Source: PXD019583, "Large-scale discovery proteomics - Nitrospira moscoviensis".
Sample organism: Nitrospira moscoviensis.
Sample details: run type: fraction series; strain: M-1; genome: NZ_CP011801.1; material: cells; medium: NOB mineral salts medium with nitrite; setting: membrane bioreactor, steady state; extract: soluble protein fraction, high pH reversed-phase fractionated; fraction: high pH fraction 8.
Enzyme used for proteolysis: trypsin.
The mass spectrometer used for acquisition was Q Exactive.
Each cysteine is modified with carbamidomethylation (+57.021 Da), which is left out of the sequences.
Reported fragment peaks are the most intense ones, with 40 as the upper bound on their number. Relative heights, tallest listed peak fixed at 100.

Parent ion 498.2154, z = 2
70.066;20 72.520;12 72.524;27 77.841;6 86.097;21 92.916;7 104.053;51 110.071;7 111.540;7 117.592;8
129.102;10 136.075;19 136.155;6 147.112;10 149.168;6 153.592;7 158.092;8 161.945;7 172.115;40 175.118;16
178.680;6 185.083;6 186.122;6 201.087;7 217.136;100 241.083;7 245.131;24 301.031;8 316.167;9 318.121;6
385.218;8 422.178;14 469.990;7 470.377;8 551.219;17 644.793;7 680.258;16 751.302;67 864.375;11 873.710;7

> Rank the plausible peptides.
* MLAEESCR 99%

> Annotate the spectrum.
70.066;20 [?] 72.520;12 [?] 72.524;27 [?] 77.841;6 [?] 86.097;21 [immonium L/I] 92.916;7 [?] 104.053;51 [immonium M] 110.071;7 [?] 111.540;7 [?] 117.592;8 [?]
129.102;10 [?] 136.075;19 [?] 136.155;6 [?] 147.112;10 [?] 149.168;6 [?] 153.592;7 [?] 158.092;8 [y1-17] 161.945;7 [?] 172.115;40 [?] 175.118;16 [y1]
178.680;6 [?] 185.083;6 [?] 186.122;6 [?] 201.087;7 [internal AE] 217.136;100 [a2] 241.083;7 [?] 245.131;24 [b2] 301.031;8 [?] 316.167;9 [b3] 318.121;6 [y2-17]
385.218;8 [?] 422.178;14 [y3] 469.990;7 [?] 470.377;8 [?] 551.219;17 [y4] 644.793;7 [?] 680.258;16 [y5] 751.302;67 [y6] 864.375;11 [y7] 873.710;7 [?]

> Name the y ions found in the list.
y1, y3, y4, y5, y6 and y7.

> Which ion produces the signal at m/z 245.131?
m/z 245.131 is b2: the first 2 residues (ML), charge 1+.

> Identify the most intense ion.
The signal at m/z 217.136 corresponds to a2, namely the first 2 residues (ML), charge 1+, minus CO.